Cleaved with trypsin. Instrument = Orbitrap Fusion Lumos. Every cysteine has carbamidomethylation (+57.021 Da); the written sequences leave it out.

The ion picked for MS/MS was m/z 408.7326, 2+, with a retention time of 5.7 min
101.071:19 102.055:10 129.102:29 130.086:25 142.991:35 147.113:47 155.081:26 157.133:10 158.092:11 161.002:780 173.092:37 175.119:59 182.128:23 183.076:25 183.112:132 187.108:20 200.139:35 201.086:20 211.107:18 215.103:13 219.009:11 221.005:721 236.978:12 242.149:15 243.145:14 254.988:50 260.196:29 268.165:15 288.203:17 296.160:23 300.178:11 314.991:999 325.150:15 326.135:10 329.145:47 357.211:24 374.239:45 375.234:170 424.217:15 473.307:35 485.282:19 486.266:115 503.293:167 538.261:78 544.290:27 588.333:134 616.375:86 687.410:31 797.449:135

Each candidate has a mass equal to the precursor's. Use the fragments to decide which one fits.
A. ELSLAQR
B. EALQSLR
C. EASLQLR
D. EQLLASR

B.

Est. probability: 99%
Annotated peaks: 101.071 Imm-Q, 102.055 a(1), 158.092 y(1)-NH3, 173.092 a(2), 175.119 y(1), 183.076 b(2)-H2O, 201.086 b(2), 243.145 y(4)-H2O++, 288.203 y(2), 296.160 b(3)-H2O, 300.178 y(5)-NH3++, 375.234 y(3), 424.217 b(4)-H2O, 485.282 y(4)-H2O, 486.266 y(4)-NH3, 503.293 y(4), 616.375 y(5), 687.410 y(6)